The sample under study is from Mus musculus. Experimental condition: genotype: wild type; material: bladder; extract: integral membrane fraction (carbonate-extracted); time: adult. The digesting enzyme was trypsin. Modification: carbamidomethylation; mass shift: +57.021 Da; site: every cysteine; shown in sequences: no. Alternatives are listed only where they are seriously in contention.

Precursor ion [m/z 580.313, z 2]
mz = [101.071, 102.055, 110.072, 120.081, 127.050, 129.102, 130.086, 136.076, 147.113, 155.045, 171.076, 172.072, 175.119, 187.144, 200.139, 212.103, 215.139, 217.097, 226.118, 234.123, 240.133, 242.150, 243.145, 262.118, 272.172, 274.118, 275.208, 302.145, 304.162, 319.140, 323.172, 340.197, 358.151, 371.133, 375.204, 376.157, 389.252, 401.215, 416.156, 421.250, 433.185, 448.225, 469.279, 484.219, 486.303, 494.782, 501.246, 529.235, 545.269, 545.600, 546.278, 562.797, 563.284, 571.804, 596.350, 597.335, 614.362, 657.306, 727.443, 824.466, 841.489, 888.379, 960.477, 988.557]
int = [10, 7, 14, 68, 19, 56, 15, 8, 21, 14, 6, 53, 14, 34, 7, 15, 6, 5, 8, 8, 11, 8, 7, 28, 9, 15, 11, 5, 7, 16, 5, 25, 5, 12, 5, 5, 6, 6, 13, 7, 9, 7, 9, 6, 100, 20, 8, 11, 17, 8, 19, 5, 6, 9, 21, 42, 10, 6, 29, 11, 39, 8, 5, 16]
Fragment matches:
Imm-Q	101.07
Imm-F	120.08
y1-H2O	129.10
y1-NH3	130.09
y1	147.11
b2-NH3	155.05
b2	172.07
internal PN	212.10
internal QP	226.12
internal NF-CO	234.12
internal IQ	242.15
internal NK	243.15
internal NF	262.12
y2	275.21
b3	319.14
internal PNK	340.20
internal FNI	375.20
y3	389.25
b4-NH3	416.16
y7(2+)	421.25
b4	433.19
y4-NH3	469.28
y4	486.30
y8(2+)	494.78
b5-NH3	529.24
parent-NH3(2+)	571.80
y5-NH3	597.34
y5	614.36
y6	727.44
y7-NH3	824.47
y7	841.49
y8	988.56
Candidates, best first: {"GNFNIQPNKK": 0.99}
Modified residues: none; Molecular formula: C51H82N16O15; Calculated monoisotopic mass: 1158.6146 Da; Share of listed intensity explained: 69%; Backbone bonds with an ion: 8 of 9; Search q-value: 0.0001; Protein match: NADH-cytochrome b5 reductase 1 (Cyb5r1, Q9DB73); Organism: Mus musculus; Stretches of unproven order: G1-N2